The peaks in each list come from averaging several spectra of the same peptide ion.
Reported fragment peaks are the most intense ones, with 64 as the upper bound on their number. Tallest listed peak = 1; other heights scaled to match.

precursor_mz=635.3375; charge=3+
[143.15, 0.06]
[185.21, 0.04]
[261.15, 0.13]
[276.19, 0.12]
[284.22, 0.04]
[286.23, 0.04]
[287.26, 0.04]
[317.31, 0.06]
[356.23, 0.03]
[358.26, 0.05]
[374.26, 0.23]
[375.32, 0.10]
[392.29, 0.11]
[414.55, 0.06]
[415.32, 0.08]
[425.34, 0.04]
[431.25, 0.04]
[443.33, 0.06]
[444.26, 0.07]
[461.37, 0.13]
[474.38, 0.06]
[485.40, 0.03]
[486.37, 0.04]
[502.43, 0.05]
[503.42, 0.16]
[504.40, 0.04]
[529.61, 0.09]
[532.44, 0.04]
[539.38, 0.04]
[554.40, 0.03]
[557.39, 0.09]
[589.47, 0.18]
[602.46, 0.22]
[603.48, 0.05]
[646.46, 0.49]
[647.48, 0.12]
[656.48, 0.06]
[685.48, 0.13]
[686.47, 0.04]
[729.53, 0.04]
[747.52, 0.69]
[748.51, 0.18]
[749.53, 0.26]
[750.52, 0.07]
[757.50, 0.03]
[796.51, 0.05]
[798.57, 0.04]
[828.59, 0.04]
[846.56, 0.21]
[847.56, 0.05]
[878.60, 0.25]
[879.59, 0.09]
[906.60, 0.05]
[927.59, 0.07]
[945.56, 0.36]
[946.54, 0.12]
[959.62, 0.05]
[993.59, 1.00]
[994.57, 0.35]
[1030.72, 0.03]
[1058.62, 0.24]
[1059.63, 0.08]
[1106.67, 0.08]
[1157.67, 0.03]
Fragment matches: y3 (317.31); y5 (461.37); y6 (532.44); y7 (589.47); y8 (646.46); y9 (747.52); y10 (846.56); y11 (959.62); y12 (1030.72); b2 (261.15); b4 (502.43); b6 (656.48); b9 (945.56); b10 (1058.62); b11 (1157.67); y5-H2O (443.33); y9-H2O (729.53); y10-H2O (828.59); b4-NH3 (485.40); b9-H2O (927.59); a4 (474.38); b3 or y4 (374.26); y8+i (647.48); y9+i (748.51); y10+i (847.56); b9+i (946.54); b10+i (1059.63)
Peptide candidates:
1. MELKPGMSALVTGGASGIGK - 99%
Mods: none; Elemental formula: C81H142N22O26S2; Bond coverage: 12 of 19

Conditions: The biological source of the sample is Zea mays. Fragmentation was done with HCD. The fragment scans are low resolution (about ±0.5 m/z).